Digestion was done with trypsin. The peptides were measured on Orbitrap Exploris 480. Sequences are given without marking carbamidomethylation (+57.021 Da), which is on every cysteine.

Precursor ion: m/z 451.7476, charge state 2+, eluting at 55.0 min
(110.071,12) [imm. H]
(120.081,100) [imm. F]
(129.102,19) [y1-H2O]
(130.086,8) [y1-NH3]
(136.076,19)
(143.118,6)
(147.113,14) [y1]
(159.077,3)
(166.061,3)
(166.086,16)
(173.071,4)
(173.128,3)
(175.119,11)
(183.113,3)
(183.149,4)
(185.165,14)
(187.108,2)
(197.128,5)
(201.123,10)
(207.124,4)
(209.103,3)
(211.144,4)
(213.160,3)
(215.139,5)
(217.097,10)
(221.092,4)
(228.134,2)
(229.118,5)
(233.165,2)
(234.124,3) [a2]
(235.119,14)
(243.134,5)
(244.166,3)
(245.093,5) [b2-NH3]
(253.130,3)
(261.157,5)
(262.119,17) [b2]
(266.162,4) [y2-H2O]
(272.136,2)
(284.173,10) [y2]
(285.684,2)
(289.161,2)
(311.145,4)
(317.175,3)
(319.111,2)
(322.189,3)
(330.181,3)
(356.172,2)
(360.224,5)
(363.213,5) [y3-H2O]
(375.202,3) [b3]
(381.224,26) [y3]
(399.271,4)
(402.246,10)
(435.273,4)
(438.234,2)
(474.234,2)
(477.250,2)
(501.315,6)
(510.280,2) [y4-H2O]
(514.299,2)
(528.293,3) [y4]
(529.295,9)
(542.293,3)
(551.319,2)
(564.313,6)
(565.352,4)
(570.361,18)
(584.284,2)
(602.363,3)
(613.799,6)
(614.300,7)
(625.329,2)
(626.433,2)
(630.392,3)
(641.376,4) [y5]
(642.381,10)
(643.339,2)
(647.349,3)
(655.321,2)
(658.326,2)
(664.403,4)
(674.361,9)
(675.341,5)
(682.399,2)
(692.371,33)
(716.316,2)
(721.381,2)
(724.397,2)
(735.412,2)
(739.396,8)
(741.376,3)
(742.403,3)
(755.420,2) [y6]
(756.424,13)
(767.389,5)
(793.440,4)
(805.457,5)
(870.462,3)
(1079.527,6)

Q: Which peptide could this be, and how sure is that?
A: FNLFPHK [near certain]